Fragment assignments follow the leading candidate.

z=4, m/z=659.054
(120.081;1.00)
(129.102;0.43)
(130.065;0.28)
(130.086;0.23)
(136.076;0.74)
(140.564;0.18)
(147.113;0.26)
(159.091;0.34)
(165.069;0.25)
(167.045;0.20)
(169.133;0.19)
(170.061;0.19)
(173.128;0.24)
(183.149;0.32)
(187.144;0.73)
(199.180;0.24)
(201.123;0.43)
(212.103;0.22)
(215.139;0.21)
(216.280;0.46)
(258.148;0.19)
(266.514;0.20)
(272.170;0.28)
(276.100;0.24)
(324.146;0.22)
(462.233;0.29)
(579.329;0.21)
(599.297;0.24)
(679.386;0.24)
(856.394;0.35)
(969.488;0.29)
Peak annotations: y(1) +K = 147.113, y(3) +WE = 462.233, y(4) +H = 599.297, y(6) +QE = 856.394, y(7) +I = 969.488, b(2) +M(ox)Q = 276.100, y(1)-H2O = 129.102, y(1)-NH3 = 130.086, y(2)-H2O = 258.148, b(2)-CH4SO = 212.103, imm Y = 136.076, imm W = 159.091
Top hit: M(ox)QEQYRPEDIEQTIQEHWEK - 0.90
Molecular formula: C113H169N31O40S
Monoisotopic mass: 2632.1864 Da
Explained intensity: 39%
Protein's organism: Proteus mirabilis
Stretches of unproven order: M1-Q2, E3-T13, Q15-E16, W18-E19

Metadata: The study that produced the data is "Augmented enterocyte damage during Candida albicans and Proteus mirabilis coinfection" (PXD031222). Species in the dataset: Candida albicans and Proteus mirabilis HI4320. The sample: strain: HI4320; medium: KBM cell culture medium; treatment: none (unconditioned medium); time: 5 h. Peptides were generated by digestion with trypsin. Data were collected on Q Exactive HF.